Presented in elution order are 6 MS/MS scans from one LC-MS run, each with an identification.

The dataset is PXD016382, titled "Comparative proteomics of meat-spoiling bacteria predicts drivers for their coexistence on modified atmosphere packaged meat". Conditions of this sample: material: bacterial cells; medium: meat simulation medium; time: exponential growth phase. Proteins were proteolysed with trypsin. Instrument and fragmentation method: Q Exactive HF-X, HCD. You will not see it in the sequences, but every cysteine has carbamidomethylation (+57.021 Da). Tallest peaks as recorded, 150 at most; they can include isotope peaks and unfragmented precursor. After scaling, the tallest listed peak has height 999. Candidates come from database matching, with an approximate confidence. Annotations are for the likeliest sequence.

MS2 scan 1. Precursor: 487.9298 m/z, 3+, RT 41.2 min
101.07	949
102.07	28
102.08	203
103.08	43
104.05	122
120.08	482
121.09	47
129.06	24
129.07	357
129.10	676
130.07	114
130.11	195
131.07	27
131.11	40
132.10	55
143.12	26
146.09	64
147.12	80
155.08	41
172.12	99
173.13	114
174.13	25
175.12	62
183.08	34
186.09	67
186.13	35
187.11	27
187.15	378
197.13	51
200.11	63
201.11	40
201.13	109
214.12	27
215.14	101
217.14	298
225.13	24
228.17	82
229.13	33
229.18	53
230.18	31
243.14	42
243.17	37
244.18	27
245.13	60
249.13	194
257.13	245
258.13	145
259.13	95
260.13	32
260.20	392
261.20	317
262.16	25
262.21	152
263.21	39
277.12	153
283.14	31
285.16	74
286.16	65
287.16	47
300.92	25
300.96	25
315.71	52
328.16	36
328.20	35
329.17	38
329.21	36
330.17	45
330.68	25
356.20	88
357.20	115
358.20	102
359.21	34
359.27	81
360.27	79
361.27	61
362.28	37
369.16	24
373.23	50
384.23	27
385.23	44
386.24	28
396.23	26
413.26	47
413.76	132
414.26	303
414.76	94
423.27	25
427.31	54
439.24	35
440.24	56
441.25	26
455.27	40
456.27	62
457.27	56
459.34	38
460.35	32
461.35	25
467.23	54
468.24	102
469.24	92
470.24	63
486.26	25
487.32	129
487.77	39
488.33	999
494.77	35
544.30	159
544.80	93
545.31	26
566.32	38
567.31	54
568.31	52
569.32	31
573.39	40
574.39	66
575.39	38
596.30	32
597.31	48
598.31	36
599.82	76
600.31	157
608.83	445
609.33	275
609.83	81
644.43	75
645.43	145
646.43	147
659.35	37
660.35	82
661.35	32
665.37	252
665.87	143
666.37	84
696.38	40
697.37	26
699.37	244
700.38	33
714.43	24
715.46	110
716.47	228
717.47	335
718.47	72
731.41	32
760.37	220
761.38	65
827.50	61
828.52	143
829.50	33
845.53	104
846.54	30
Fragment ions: 175.12 y1 +R, 262.16 y2 +S, 315.71 y5++ +RLV, 373.23 y6++ +D, 494.77 y8++ +NE, 544.30 y9++ +V, 608.83 y10++ +E, 665.37 y11++ +L, 245.13 b2 +ML, 599.82 y10-H2O++, 217.14 a2, 104.05 imm. M, 544.80 y9++ 13C, 545.31 y9++ 13C2, 609.33 y10++ 13C, 609.83 y10++ 13C2, 665.87 y11++ 13C, 666.37 y11++ 13C2
Assignment: MLEVNEDRLVSR at M+1, very likely, 95%
Modifications: none
Monoisotopic mass: 1459.7453 Da
Protein's organism: Carnobacterium maltaromaticum

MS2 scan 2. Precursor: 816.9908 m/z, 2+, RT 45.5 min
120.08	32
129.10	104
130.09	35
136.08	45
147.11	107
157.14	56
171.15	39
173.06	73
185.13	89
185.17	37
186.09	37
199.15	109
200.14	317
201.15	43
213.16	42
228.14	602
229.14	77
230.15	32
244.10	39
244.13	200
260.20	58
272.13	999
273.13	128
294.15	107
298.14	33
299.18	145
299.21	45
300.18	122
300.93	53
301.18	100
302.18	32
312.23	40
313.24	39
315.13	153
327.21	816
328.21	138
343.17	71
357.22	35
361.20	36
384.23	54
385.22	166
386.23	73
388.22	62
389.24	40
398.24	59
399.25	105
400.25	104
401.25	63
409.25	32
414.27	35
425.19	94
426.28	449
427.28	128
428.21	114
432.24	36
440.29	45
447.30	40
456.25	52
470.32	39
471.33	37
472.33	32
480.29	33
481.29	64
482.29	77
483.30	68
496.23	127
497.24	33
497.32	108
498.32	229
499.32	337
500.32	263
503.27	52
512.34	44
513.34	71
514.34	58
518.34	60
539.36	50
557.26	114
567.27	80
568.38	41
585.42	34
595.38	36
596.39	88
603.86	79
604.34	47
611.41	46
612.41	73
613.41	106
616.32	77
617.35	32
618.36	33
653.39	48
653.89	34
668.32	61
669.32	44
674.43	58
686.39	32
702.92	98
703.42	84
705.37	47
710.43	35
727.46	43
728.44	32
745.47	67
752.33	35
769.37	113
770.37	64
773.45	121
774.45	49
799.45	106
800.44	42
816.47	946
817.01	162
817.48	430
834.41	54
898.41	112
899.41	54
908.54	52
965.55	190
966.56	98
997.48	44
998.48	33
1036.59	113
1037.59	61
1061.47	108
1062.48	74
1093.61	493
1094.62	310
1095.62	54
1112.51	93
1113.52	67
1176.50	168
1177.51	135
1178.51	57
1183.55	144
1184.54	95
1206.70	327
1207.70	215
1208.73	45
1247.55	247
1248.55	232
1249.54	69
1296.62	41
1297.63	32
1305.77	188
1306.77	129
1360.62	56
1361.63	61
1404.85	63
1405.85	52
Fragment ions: 147.11 y1 +K, 447.30 y4 +ATK, 518.34 y5 +A, 674.43 y7 +GV, 745.47 y8 +A, 908.54 y9 +Y, 965.55 y10 +G, 1036.59 y11 +A, 1093.61 y12 +G, 1206.70 y13 +I, 603.86 y13++, 1305.77 y14 +V, 653.39 y14++, 1404.85 y15 +V, 702.92 y15++, 228.14 b2 +NI, 327.21 b3 +V, 426.28 b4 +V, 539.36 b5 +I, 596.39 b6 +G, 129.10 y1-H2O, 130.09 y1-NH3, 727.46 y8-H2O, 728.44 y8-NH3, 409.25 b4-NH3, 200.14 a2, 299.21 a3, 186.09 int(GAG), 244.13 int(AAT), 299.18 int(IGAG), 312.23 int(IVV), 136.08 imm. Y, 201.15 a2 13C, 229.14 b2 13C, 328.21 b3 13C, 427.28 b4 13C, 653.89 y14++ 13C, 703.42 y15++ 13C, 966.56 y10 13C, 1037.59 y11 13C, 1094.62 y12 13C, 1095.62 y12 13C2, 1207.70 y13 13C, 1306.77 y14 13C, 1405.85 y15 13C
Assignment: NIVVIGAGYAGVAATKK at M+1, near certain, 99%
Modifications: none
Monoisotopic mass: 1630.9406 Da

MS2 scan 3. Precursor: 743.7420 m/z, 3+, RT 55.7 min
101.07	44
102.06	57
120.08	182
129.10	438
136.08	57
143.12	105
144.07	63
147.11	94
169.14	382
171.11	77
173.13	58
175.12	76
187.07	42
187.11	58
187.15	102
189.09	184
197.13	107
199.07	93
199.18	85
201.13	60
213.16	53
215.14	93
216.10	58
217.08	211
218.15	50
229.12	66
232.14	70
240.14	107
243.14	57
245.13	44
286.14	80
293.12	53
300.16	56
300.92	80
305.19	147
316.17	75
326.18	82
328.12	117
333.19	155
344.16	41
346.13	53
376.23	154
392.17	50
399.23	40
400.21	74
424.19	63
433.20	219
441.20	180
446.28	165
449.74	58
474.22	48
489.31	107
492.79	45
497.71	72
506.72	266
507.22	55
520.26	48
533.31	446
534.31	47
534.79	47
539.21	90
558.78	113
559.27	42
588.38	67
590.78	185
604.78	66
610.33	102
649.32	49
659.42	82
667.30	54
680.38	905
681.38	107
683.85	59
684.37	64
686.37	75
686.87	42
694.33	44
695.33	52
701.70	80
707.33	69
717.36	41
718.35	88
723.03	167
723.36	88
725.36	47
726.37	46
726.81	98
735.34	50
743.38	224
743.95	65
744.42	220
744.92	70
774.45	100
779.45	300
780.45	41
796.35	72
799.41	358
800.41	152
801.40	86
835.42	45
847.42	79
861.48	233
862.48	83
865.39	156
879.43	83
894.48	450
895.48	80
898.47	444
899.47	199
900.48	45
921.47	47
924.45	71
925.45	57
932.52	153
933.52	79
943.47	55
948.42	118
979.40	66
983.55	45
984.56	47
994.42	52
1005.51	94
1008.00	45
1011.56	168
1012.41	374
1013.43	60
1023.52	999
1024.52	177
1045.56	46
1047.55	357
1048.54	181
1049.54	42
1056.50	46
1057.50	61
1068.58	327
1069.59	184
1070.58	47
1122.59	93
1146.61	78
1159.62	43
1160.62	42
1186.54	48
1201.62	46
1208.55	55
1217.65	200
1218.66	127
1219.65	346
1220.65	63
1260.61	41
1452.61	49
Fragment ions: 147.11 y1 +K, 218.15 y2 +A, 305.19 y3 +S, 376.23 y4 +A, 489.31 y5 +L, 588.38 y6 +V, 659.42 y7 +A, 774.45 y8 +D, 861.48 y9 +S, 932.52 y10 +A, 1047.55 y11 +D, 1217.65 y13 +GI, 799.41 b7, 400.21 b7++, 898.47 b8 +V, 449.74 b8++, 1011.56 b9 +I, 1068.58 b10 +G, 534.79 b10++, 129.10 y1-H2O, 201.13 y2-NH3, 120.08 b2-NH3++, 286.14 int(GID), 300.16 int(GEI), 102.06 imm. E, 800.41 b7 13C, 862.48 y9 13C, 899.47 b8 13C, 900.48 b8 13C2, 933.52 y10 13C, 1048.54 y11 13C, 1069.59 b10 13C, 1218.66 y13 13C
Assignment: VRGEIEDVIGIDASDAVLASAK at M+1, near certain, 99%
Modifications: none
Monoisotopic mass: 2227.1696 Da
Protein's organism: Carnobacterium maltaromaticum

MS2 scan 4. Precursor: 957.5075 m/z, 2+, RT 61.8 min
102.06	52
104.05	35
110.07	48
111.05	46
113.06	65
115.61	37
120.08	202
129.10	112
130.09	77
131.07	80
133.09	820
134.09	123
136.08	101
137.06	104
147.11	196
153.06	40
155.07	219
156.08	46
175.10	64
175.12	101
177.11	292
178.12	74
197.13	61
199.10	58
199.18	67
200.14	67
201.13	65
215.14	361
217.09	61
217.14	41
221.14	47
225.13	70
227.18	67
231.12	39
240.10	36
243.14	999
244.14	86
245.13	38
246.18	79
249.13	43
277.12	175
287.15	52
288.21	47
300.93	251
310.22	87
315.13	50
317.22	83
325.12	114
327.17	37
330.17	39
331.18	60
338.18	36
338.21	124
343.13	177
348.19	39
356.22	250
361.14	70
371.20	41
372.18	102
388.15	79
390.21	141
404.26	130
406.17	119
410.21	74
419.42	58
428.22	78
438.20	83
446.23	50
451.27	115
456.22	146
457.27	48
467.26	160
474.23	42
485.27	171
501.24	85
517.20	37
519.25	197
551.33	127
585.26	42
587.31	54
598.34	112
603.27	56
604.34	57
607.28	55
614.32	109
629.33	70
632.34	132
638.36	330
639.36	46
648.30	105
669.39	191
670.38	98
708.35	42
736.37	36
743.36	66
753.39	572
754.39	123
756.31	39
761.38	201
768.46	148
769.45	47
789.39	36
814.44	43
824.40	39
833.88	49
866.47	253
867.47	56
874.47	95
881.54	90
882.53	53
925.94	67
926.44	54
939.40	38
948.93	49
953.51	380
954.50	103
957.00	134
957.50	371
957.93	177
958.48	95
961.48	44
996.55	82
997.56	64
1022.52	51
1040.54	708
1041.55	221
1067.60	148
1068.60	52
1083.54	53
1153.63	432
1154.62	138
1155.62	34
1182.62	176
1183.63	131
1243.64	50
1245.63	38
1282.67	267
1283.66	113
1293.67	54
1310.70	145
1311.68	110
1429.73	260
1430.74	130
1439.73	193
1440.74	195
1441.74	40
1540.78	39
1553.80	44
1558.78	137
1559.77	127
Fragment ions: 147.11 y1 +K, 246.18 y2 +V, 317.22 y3 +A, 404.26 y4 +S, 551.33 y5 +F, 638.36 y6 +S, 753.39 y7 +N(+0.98), 866.47 y8 +L, 953.51 y9 +S, 1040.54 y10 +S, 1153.63 y11 +L, 1282.67 y12 +E, 1429.73 y13 +F, 1558.78 y14 +E, 243.14 b2 +EL, 356.22 b3 +I, 485.27 b4 +E, 632.34 b5 +F, 761.38 b6 +E, 874.47 b7 +L, 129.10 y1-H2O, 130.09 y1-NH3, 1540.78 y14-H2O, 225.13 b2-H2O, 338.21 b3-H2O, 467.26 b4-H2O, 614.32 b5-H2O, 102.06 a1, 215.14 a2, 457.27 a4, 604.34 a5, 199.18 int(LI-CO), 201.13 int(LS), 227.18 int(LI), 249.13 int(EF-CO), 277.12 int(EF), 330.17 int(ELS), 388.15 int(EFE-H2O), 390.21 int(IEF), 406.17 int(EFE), 519.25 int(IEFE), 120.08 imm. F, 244.14 b2 13C, 639.36 y6 13C, 754.39 y7 13C, 867.47 y8 13C, 954.50 y9 13C, 1041.55 y10 13C, 1154.62 y11 13C, 1155.62 y11 13C2, 1430.74 y13 13C
Assignment: ELIEFELSSLN(+0.98)SFSAVK, near certain, 99%
Modifications: deamidation on N11
Monoisotopic mass: 1912.9670 Da
Protein's organism: Carnobacterium maltaromaticum

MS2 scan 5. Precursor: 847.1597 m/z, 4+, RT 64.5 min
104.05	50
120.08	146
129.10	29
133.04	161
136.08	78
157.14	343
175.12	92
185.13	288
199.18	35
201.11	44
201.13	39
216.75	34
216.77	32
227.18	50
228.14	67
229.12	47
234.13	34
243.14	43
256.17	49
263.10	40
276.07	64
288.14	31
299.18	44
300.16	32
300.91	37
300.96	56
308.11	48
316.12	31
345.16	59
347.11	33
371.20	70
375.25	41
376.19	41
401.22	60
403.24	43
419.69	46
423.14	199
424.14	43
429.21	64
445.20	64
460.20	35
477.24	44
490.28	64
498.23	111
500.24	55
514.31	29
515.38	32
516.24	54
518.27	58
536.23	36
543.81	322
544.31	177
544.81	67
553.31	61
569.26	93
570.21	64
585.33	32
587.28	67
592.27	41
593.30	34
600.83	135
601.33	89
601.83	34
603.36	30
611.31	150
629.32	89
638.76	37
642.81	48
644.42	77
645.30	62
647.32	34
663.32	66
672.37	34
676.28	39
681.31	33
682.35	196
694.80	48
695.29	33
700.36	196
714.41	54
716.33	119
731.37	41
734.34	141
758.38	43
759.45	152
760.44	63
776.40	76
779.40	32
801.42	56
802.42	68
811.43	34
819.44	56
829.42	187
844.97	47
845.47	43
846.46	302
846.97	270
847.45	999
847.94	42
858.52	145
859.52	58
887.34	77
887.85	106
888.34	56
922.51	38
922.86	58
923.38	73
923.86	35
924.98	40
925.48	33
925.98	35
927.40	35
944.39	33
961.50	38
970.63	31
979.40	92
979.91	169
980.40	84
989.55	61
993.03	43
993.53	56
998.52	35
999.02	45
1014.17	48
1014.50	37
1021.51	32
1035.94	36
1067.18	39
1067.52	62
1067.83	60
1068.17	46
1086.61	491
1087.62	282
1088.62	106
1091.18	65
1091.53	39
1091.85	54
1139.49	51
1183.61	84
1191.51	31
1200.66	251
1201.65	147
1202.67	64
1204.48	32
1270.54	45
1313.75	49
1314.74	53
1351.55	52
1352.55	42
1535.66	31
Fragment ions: 175.12 y1 +R, 515.38 y4 +IVK, 644.42 y5 +E, 759.45 y6 +D, 858.52 y7 +V, 989.55 y8 +M, 1086.61 y9 +P, 543.81 y9++, 1200.66 y10 +N, 600.83 y10++, 1313.75 y11 +L, 844.97 y14++ +FDL, 924.98 y15++ +C, 998.52 y16++ +F, 185.13 b2 +IA, 345.16 b3 +C, 460.20 b4 +D, 694.80 b11++, 1535.66 b12 +F, 979.40 b15++ +CFD, 1035.94 b16++ +L, 157.14 a2, 347.11 int(ACD), 376.19 int(FDL), 423.14 int(CDF), 536.23 int(CFDL), 570.21 int(FCFD), 104.05 imm. M, 120.08 imm. F, 133.04 imm. C(cam), 424.14 int(CDF) 13C, 544.31 y9++ 13C, 544.81 y9++ 13C2, 601.33 y10++ 13C, 601.83 y10++ 13C2, 760.44 y6 13C, 845.47 y14++ 13C, 859.52 y7 13C, 925.48 y15++ 13C, 925.98 y15++ 13C2, 979.91 b15++ 13C, 980.40 b15++ 13C2, 999.02 y16++ 13C, 1087.62 y9 13C, 1088.62 y9 13C2, 1201.65 y10 13C, 1202.67 y10 13C2, 1314.74 y11 13C
Assignment: IACDFCQEHNLFCFDLLNPMVDEIVKR at M+2, near certain, 98%
Modifications: only the fixed ones
Monoisotopic mass: 3382.5607 Da
Protein's organism: Carnobacterium maltaromaticum

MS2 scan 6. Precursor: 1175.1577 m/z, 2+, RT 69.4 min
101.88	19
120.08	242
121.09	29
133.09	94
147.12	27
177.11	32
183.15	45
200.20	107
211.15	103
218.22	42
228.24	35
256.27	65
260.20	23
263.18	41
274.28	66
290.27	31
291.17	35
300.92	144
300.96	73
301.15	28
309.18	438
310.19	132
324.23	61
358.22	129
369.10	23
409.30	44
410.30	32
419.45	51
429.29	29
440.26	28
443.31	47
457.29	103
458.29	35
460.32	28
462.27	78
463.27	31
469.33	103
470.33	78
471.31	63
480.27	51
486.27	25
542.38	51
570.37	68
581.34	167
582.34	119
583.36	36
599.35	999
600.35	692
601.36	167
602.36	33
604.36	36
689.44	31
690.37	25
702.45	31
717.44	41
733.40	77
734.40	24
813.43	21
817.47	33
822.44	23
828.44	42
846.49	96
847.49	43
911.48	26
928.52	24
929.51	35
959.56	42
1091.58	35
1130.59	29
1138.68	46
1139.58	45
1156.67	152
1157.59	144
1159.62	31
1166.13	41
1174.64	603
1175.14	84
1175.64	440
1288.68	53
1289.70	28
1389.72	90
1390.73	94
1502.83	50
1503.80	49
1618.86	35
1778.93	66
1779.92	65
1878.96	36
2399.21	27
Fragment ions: 147.12 y1 +K, 260.20 y2 +L, 460.32 y4 +SL, 702.45 y6 +LE, 817.47 y7 +D, 1159.62 y10 +NLD, 1288.68 y11 +E, 1389.72 y12 +T, 1502.83 y13 +L, 1778.93 y15 +FE, 211.15 b2 +IP, 324.23 b3 +L, 471.31 b4 +F, 570.37 b5 +V, 717.44 b6 +F, 846.49 b7 +E, 959.56 b8 +L, 183.15 a2, 443.31 a4, 542.38 a5, 1166.13 p-NH3++, 1174.64 p++, 358.22 int(PLF), 457.29 int(PLFV), 604.36 int(PLFVF), 733.40 int(PLFVFE), 120.08 imm. F, 121.09 imm. F 13C, 458.29 int(PLFV) 13C, 847.49 b7 13C, 1175.14 p++ 13C, 1390.73 y12 13C
Assignment: IPLFVFELTENLDDLESLLK at M+1, near certain, 99%
Modifications: none
Monoisotopic mass: 2347.2563 Da
Protein's organism: Carnobacterium maltaromaticum